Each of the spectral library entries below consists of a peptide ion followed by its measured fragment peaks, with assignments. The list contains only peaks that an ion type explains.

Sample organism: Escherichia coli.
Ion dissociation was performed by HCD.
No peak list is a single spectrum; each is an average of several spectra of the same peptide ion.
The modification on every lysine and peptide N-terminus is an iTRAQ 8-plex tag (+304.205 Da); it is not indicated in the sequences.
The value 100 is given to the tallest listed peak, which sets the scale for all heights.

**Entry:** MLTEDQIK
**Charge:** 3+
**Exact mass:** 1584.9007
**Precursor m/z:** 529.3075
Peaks
(451.32, 100) (y1)
(436.25, 78) (b1)
(549.34, 35) (b2)
(102.06, 25) (imm. E)
(564.40, 25) (y2)
(305.21, 23) (cleaved tag)
(101.07, 17) (imm. Q)
(632.38, 17) (b3-H2O)
(894.46, 15) (b5)
(650.39, 11) (b3)
(779.43, 10) (b4)
(1022.52, 9) (b6)
(408.26, 9) (a1)
(521.35, 8) (a2)
(346.13, 8) (int(TED))
(675.44, 7) (y3-NH3)
(104.05, 6) (imm. M)
Reliability: confident

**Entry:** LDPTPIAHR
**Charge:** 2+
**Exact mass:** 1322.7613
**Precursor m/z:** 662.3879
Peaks
(791.46, 100) (y7)
(533.32, 61) (b2)
(175.12, 49) (y1)
(418.30, 31) (b1)
(305.21, 26) (cleaved tag)
(110.07, 24) (imm. H)
(906.48, 11) (y8)
(774.44, 9) (y7-NH3)
(593.35, 8) (y5)
(390.30, 7) (a1)
(295.15, 7) (y2-NH3)
(576.33, 6) (y5-NH3)
(158.09, 5) (y1-NH3)
Reliability: confident

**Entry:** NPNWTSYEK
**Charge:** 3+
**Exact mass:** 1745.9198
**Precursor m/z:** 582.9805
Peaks
(419.25, 100) (b1)
(159.09, 71) (imm. W)
(136.08, 51) (imm. Y)
(451.32, 42) (y1)
(630.35, 37) (b3)
(580.36, 21) (y2)
(830.45, 15) (y4)
(305.21, 15) (cleaved tag)
(743.42, 12) (y3)
(391.26, 7) (a1)
(562.35, 7) (y2-H2O)
(931.50, 7) (y5)
(788.43, 6) (a4)
(816.43, 5) (b4)
(516.31, 4) (b2)
(102.06, 4) (imm. E)
Reliability: confident